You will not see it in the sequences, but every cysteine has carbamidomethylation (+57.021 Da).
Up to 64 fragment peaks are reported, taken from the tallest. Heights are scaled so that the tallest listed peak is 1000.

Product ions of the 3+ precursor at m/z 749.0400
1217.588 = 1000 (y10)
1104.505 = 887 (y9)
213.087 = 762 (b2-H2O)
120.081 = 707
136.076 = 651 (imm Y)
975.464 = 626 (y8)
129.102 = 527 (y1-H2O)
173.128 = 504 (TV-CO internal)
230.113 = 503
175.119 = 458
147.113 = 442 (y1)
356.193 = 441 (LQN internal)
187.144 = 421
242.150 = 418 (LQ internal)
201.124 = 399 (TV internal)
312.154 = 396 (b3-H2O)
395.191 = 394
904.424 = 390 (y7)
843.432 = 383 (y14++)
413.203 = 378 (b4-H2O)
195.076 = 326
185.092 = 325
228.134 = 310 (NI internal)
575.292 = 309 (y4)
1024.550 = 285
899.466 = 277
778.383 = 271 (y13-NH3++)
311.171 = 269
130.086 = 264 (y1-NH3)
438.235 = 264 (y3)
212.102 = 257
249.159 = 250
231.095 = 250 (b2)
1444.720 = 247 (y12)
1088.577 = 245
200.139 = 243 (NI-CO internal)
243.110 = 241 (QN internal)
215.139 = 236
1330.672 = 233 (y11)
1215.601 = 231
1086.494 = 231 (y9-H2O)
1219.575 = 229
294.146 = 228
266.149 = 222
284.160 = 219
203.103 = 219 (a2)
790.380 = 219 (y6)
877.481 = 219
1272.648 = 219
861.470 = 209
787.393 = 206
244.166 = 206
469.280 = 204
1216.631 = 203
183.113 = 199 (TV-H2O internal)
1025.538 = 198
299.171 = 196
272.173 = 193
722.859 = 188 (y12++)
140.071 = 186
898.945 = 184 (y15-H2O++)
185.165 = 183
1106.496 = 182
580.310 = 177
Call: ETVTQ[Deamidated]LQNIIEANSQHYQK (65%); ETVTQLQNIIEANSQHYQK isolated at M+1 (25%); ETVTQLQ[Deamidated]NIIEANSQHYQK (5%)
Source protein: GRIP and coiled-coil domain-containing protein 2 (GCC2, Q8IWJ2) | Residues: 214-232 | Observed mass: 2244.098 Da

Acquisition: Sample from Homo sapiens. Sample conditions: run type: fraction series; strain: HEK293; material: cells; dose: 250 µg peptide; fraction: 04. The proteins had been digested by trypsin. Ion dissociation was performed by HCD.